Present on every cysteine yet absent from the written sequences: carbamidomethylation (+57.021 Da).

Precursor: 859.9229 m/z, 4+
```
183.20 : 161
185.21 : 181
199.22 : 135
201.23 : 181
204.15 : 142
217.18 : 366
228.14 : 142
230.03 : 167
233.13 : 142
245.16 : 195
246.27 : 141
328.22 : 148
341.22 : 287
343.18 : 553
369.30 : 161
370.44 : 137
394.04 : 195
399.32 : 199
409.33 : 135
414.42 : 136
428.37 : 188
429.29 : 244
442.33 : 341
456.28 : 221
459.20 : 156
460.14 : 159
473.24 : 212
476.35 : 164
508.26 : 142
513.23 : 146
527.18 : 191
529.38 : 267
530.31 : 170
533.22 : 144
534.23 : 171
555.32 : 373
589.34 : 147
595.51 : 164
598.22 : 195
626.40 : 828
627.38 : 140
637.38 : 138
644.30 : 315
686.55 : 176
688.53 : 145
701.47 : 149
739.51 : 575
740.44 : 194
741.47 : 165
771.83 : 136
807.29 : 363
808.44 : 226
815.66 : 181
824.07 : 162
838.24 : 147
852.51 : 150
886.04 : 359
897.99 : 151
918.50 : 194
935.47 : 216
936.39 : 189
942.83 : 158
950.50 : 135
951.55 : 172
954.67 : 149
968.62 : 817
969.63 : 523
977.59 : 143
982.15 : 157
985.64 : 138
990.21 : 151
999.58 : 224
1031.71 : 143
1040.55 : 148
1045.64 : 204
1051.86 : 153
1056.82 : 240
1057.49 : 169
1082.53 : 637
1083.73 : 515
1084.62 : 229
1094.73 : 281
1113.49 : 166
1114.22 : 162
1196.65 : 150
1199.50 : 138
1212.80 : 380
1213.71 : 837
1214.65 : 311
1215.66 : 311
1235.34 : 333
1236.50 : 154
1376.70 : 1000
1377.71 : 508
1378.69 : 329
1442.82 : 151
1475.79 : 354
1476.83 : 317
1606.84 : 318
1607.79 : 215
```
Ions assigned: 204.15 is y2 +GK | 341.22 is y3 +H | 442.33 is y4 +T | 529.38 is y5 +S | 644.30 is y6 +D | 807.29 is y7 +Y | 935.47 is y8 +Q | 1082.53 is y9 +F | 1213.71 is y10 +M | 1376.70 is y11 +Y | 1475.79 is y12 +V | 1606.84 is y13 +M | 942.83 is y15++ +NY | 1056.82 is y17++ +DL | 1113.49 is y18++ +I | 1235.34 is y20++ +PF | 824.07 is y20+++ | 228.14 is b2 +KV | 343.18 is b3 +D | 456.28 is b4 +I | 555.32 is b5 +V | 626.40 is b6 +A | 739.51 is b7 +I | 968.62 is b9 +ND | 1212.80 is b11 +PF | 918.50 is y8-NH3 | 950.50 is b9-H2O | 951.55 is b9-NH3 | 428.37 is a4 | 627.38 is b6 iso1 | 740.44 is b7 iso1 | 808.44 is y7 iso1 | 969.63 is b9 iso1 | 1214.65 is y10 iso1 | 1377.71 is y11 iso1 | 1476.83 is y12 iso1 | 1607.79 is y13 iso1
Best hit: KVDIVAINDPFIDLNYMVYMFQYDSTHGK, probability 0.99
Precursor mass error: +3.1 ppm; Matched intensity: 53%; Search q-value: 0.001; Protein: Glyceraldehyde-3-phosphate dehydrogenase (GAPDH, P04406); Measured neutral mass: 3435.662 Da; Specificity: one end was not made by the enzyme; Residues whose order the peaks leave open: K1-V2, N8-D9, P10-F11, D13-L14, N15-Y16, G28-K29

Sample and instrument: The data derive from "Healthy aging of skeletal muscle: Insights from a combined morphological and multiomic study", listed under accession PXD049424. Sample from Homo sapiens. Label-free proteomic profiling of healthy human skeletal muscle biopsies from two groups, to describe molecular differences in muscle under physiological conditions. The proteomes of the two groups were compared as part of a combined morphological, transcriptomic and proteomic study. Sample conditions: material: skeletal muscle biopsy; clinical group: healthy (no neuromuscular disorder); extract: whole tissue protein lysate, tryptic digest. Digestion of the proteins employed trypsin. Measured on Orbitrap Fusion Lumos (HCD). Fragments were measured at unit resolution, so match them within 0.5 m/z.